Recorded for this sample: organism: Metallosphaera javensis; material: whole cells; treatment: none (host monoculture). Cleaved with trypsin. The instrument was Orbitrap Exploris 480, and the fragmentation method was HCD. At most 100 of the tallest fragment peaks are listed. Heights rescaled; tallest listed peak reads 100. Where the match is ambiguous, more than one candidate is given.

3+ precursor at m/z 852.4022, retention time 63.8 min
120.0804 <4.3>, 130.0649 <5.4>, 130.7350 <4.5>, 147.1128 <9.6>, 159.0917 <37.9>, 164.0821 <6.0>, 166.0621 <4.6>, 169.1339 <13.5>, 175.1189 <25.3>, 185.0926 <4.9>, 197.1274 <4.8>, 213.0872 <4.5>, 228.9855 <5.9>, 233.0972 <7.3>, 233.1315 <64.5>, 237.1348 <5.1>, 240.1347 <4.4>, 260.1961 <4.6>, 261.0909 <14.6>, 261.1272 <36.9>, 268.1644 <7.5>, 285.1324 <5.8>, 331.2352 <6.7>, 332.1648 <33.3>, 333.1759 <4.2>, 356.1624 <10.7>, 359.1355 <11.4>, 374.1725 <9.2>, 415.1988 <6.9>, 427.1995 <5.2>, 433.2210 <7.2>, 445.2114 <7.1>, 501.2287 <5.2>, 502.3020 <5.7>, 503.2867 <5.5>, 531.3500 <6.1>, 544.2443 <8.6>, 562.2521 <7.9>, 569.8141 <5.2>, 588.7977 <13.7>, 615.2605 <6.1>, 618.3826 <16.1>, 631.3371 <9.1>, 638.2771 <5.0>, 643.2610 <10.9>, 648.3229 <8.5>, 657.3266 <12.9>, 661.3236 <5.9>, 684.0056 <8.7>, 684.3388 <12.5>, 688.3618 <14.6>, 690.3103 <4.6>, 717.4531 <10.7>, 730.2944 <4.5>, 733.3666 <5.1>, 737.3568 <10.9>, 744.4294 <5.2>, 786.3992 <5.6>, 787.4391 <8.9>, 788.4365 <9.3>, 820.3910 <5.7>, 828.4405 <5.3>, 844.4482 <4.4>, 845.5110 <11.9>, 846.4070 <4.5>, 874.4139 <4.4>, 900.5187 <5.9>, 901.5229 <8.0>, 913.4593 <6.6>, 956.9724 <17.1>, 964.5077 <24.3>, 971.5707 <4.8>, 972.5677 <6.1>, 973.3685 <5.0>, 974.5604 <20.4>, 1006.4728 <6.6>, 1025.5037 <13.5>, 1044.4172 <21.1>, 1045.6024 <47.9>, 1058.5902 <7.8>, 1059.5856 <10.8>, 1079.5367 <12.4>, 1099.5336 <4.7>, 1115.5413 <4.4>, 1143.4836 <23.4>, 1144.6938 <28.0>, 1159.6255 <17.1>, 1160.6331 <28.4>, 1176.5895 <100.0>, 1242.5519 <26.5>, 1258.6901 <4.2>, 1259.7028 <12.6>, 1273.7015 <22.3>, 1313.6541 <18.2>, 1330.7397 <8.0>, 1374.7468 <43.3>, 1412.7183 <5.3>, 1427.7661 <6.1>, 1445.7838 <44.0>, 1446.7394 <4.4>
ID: DGWFHSGDAAVVHPDGYIEIVDR
Certainty: 0.99
Calculated monoisotopic mass: 2554.1877 Da | Precursor mass error: -1.1 ppm | Explained intensity: 34% | Cleavages seen: 14 of 22 | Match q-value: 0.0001 | Order not shown by the fragments: D1-W3, G7-A10, G16-Y17, I20-D22
Assignments: 120.0804 (immonium F); 159.0917 (immonium W); 175.1189 (y1); 359.1355 (b3); 502.3020 (y4); 588.7977 (y10++); 631.3371 (y5); 643.2610 (b5); 648.3229 (y11-H2O++); 657.3266 (y11++); 690.3103 (b13++); 730.2944 (b6); 744.4294 (y6); 846.4070 (parent-H2O+++); 913.4593 (y17++); 956.9724 (y18++); 964.5077 (y8); 1025.5037 (y19++); 1044.4172 (b10); 1079.5367 (y9); 1143.4836 (b11); 1176.5895 (y10); 1242.5519 (b12); 1313.6541 (y11); 1412.7183 (y12)
Likely also present: EMLAVTSAIVGQGLGEK [z=2] - 147.1128 (y1); 261.0909 (b2); 333.1759 (y3); 374.1725 (b3); 445.2114 (b4); 688.3618 (y7); 900.5187 (y9); 1058.5902 (y11); 1159.6255 (y12)